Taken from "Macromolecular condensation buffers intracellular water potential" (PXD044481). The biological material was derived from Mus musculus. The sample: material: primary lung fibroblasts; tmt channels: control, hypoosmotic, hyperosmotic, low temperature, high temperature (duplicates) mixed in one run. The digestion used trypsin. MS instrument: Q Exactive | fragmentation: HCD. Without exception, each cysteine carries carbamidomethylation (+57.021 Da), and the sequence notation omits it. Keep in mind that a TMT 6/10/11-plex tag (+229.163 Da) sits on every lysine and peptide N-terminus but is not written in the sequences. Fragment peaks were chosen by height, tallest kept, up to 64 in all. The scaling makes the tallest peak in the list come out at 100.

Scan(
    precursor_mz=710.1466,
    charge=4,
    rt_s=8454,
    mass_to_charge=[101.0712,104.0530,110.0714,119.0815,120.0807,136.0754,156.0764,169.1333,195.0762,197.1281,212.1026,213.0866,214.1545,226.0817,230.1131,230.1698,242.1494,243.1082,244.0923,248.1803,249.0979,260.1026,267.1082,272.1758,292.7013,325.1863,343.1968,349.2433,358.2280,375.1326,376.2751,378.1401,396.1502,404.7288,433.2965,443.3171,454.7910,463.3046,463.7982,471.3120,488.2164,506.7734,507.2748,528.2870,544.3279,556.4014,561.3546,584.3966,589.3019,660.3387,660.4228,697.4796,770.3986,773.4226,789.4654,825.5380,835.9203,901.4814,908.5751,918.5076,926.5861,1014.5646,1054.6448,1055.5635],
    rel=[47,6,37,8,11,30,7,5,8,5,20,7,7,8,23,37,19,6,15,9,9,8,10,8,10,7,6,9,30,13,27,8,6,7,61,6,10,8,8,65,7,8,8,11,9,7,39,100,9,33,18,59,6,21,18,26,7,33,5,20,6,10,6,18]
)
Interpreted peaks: 101.0712 imm(Q) | 104.0530 imm(M) | 110.0714 imm(H) | 212.1026 internal-QT-H2O | 214.1545 internal-LQ-CO | 230.1131 internal-QT | 230.1698 intact tag | 242.1494 internal-LQ | 244.0923 internal-DQ | 249.0979 internal-HE-H2O | 267.1082 internal-HE | 325.1863 internal-LQT-H2O | 343.1968 internal-LQT | 358.2280 b1 | 375.1326 internal-MDQ | 376.2751 y1 | 378.1401 internal-HEE-H2O | 396.1502 internal-HEE | 433.2965 y2 | 443.3171 a2 | 471.3120 b2 | 488.2164 internal-QLMD | 528.2870 y7(2+) | 544.3279 y3-NH3 | 556.4014 a3 | 561.3546 y3 | 584.3966 b3 | 660.4228 y4 | 697.4796 b4 | 770.3986 y11(2+) | 789.4654 y5 | 825.5380 b5 | 835.9203 y12(2+) | 901.4814 y6-NH3 | 908.5751 b6-H2O | 918.5076 y6 | 926.5861 b6 | 1054.6448 b7 | 1055.5635 y7
Call: QLLLQTQLMDQLQHEEVQGK
Chance of being right: 99%
Mods: only the fixed ones; Chemical formula: C118[13C]8H211N31[15N]2O38S; Monoisotopic mass: 2836.5523 Da; Precursor mass error: +1.8 ppm; Backbone bonds with an ion: 16 of 19; Species: Mus musculus; Observed mass: 2836.557 Da